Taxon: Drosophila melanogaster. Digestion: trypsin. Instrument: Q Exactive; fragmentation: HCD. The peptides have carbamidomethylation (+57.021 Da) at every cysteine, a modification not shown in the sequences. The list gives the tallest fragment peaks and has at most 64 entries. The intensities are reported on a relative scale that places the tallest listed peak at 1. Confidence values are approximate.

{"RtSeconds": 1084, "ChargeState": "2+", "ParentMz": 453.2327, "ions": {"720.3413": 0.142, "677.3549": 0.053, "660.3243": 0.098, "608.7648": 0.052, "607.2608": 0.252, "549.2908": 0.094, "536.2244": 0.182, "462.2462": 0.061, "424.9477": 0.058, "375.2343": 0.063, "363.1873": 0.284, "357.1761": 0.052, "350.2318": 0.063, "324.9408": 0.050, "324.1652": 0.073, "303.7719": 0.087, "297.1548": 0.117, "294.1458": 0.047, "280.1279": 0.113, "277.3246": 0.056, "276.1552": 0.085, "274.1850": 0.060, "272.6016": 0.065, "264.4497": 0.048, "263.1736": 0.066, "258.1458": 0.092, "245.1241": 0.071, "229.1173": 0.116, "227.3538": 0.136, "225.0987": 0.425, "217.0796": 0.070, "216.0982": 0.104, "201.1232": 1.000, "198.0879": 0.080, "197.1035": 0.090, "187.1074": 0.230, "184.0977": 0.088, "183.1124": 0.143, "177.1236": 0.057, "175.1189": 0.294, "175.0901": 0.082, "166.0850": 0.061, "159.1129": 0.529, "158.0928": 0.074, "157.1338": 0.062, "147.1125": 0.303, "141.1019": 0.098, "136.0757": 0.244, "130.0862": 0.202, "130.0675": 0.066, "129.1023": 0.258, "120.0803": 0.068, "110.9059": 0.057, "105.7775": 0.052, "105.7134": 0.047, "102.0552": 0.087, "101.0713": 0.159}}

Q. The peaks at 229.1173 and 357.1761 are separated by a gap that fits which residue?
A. Gap: 128.0588 | Match: glutamine (Q) | Residue mass: 128.0586

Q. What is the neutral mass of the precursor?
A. Multiplying (m/z − 1.00728) by 2 gives a neutral mass of 904.451 Da.

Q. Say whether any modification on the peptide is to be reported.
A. No, there is none to report.

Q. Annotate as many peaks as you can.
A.
147.1125	y1
276.1552	y2
363.1873	y3
549.2908	y5
229.1173	b2
357.1761	b3
129.1023	y1-H2O
130.0862	y1-NH3
258.1458	y2-H2O
660.3243	y6-NH3
201.1232	a2
101.0713	Imm-Q
102.0552	Imm-E

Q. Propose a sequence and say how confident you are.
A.
  DLQSVSEK | 0.90
  VEQTTAEK | 0.05
Another sequence also explains some of the peaks.

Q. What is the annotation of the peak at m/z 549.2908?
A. The signal at m/z 549.2908 is annotated y5: the last 5 residues (SVSEK), charge 1+.

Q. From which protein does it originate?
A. GH11066p (Dmel\CG10560, Q9VBS3), residues 230 to 237.

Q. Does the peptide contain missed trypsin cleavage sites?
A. Zero missed sites.